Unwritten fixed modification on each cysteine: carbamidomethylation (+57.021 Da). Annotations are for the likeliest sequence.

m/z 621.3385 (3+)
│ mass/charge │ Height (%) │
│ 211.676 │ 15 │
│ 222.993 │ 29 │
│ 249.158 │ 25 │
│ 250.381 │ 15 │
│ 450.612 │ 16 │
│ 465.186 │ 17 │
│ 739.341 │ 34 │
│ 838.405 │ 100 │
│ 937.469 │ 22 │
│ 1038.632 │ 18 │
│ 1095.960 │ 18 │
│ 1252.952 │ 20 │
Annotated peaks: 739.341 (y6+), 838.405 (y7+), 937.469 (y8+)
Peptide call: SDNLIVALVVVESQYGR
Posterior probability: 0.60

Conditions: Organism: Nitrososphaera viennensis EN76. Proteins were cut into peptides with trypsin. Which instrument? Q Exactive Plus. Multiply charged fragments may be listed at their singly charged m/z, since the data were charge-deconvoluted.